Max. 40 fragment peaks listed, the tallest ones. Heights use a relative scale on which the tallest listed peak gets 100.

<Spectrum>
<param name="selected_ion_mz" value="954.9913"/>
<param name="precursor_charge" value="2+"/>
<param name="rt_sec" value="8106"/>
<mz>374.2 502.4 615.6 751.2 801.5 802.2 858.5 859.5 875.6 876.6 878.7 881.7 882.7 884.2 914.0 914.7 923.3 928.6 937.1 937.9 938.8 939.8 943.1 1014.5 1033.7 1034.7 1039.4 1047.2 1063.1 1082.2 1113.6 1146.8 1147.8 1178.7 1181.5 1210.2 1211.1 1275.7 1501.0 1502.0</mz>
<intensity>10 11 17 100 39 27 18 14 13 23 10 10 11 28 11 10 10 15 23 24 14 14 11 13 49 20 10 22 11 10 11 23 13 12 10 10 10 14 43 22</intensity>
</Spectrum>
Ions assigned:
m/z 751.2: y13++
m/z 1033.7: y9
m/z 1501.0: y13
m/z 801.5: y14++
m/z 1146.8: y10
m/z 876.6: b7
m/z 1502.0: y13 13C
m/z 858.5: b7-H2O
m/z 615.6: y5
m/z 875.6: y7
m/z 1147.8: y10 13C
m/z 502.4: y4
m/z 1181.5: b10
m/z 374.2: y3
Peptide: [+57.0215]-SYTPQEISAM[+15.9949]ILQNLK [80%]
Precursor neutral mass: 1907.968 Da

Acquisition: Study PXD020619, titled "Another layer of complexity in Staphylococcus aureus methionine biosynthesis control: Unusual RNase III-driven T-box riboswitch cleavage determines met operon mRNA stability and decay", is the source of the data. The sample comes from Staphylococcus aureus subsp. aureus str. Newman. Sample conditions: strain: Newman; material: cells; medium: chemically defined medium without methionine; treatment: methionine addition after methionine deprivation; dose: 10 mM methionine; time: 60 min after methionine addition; method: Orbitrap Elite, label-free. Cleavage enzyme: trypsin. Peptides were fragmented with CID. Fragment m/z values are accurate only to about 0.5.